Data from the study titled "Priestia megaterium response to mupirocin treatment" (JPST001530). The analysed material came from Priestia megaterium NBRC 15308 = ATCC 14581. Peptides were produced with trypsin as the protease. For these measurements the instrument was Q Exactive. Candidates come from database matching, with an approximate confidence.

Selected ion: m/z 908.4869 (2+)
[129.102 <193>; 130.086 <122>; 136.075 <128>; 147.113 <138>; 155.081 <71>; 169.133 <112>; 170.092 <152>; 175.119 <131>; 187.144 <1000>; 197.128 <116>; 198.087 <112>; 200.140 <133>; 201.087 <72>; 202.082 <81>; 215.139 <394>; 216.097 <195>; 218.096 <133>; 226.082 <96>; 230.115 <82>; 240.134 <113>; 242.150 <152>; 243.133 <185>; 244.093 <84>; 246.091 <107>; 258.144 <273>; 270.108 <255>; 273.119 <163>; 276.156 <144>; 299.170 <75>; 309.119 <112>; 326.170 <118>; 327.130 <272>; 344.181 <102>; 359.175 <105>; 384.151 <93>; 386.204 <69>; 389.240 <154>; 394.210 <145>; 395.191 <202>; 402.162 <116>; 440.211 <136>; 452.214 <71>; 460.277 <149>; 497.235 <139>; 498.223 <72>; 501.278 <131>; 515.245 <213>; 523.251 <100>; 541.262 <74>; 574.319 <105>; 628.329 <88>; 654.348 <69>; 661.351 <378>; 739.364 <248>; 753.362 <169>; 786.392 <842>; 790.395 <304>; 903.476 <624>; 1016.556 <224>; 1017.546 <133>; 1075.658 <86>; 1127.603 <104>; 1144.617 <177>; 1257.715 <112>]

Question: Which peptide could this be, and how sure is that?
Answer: TLENTLQILESNAIEK (confidence 99%)

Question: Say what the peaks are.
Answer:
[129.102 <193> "y1-H2O"; 130.086 <122> "y1-NH3"; 136.075 <128> "unknown"; 147.113 <138> "y1"; 155.081 <71> "unknown"; 169.133 <112> "unknown"; 170.092 <152> "unknown"; 175.119 <131> "unknown"; 187.144 <1000> "a2"; 197.128 <116> "b2-H2O"; 198.087 <112> "int. NT-H2O"; 200.140 <133> "unknown"; 201.087 <72> "unknown"; 202.082 <81> "int. SN"; 215.139 <394> "b2"; 216.097 <195> "int. NT"; 218.096 <133> "unknown"; 226.082 <96> "int. EN-H2O"; 230.115 <82> "unknown"; 240.134 <113> "unknown"; 242.150 <152> "int. LQ"; 243.133 <185> "int. LE"; 244.093 <84> "int. EN"; 246.091 <107> "unknown"; 258.144 <273> "y2-H2O"; 270.108 <255> "unknown"; 273.119 <163> "int. SNA"; 276.156 <144> "y2"; 299.170 <75> "int. NAI"; 309.119 <112> "unknown"; 326.170 <118> "b3-H2O"; 327.130 <272> "unknown"; 344.181 <102> "b3"; 359.175 <105> "unknown"; 384.151 <93> "unknown"; 386.204 <69> "int. SNAI"; 389.240 <154> "y3"; 394.210 <145> "unknown"; 395.191 <202> "unknown"; 402.162 <116> "int. ESNA"; 440.211 <136> "b4-H2O"; 452.214 <71> "unknown"; 460.277 <149> "y4"; 497.235 <139> "unknown"; 498.223 <72> "unknown"; 501.278 <131> "unknown"; 515.245 <213> "unknown"; 523.251 <100> "unknown"; 541.262 <74> "b5-H2O"; 574.319 <105> "y5"; 628.329 <88> "unknown"; 654.348 <69> "b6-H2O"; 661.351 <378> "y6"; 739.364 <248> "unknown"; 753.362 <169> "unknown"; 786.392 <842> "unknown"; 790.395 <304> "y7"; 903.476 <624> "y8"; 1016.556 <224> "y9"; 1017.546 <133> "unknown"; 1075.658 <86> "unknown"; 1127.603 <104> "y10-NH3"; 1144.617 <177> "y10"; 1257.715 <112> "y11"]

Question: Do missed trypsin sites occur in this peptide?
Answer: None present.

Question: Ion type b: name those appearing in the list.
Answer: b2 and b3.